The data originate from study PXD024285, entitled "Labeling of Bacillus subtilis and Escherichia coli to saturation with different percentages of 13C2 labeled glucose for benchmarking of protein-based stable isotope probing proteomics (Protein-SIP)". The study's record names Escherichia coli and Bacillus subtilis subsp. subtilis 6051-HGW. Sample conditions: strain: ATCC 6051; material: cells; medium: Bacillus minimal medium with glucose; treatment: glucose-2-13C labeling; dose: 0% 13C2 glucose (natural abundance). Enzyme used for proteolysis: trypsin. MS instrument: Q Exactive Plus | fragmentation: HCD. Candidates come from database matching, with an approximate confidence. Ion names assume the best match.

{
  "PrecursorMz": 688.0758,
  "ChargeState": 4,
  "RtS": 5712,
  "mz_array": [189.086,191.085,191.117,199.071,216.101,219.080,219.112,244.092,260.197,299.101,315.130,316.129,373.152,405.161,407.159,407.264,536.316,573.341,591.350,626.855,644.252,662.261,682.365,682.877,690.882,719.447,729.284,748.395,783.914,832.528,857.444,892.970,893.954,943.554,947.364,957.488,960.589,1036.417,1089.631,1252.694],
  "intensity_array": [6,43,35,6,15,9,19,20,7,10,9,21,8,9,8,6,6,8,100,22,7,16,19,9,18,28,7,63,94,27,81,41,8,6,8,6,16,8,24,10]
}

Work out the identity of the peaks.
- 191.085: a2
- 191.117: int(AF-CO)
- 219.080: b2
- 219.112: int(AF)
- 244.092: int(DQ)
- 260.197: y2
- 315.130: int(ADQ)
- 316.129: int(WE)
- 373.152: int(WEG)
- 405.161: b3
- 407.159: int(DQY)
- 407.264: y3
- 536.316: y9-H2O++
- 573.341: y5-H2O
- 591.350: y5
- 626.855: y10++
- 644.252: b6-H2O
- 662.261: b6
- 682.365: y11-NH3++
- 690.882: y11++
- 719.447: y6
- 748.395: y12++
- 783.914: y13++
- 832.528: y7
- 857.444: y14++
- 892.970: y15++
- 943.554: y8-NH3
- 947.364: b9-H2O
- 957.488: y16++
- 960.589: y8
- 1089.631: y9
- 1252.694: y10

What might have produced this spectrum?
SMWEGASSEAFADQYEQLKPSFIK (0.99)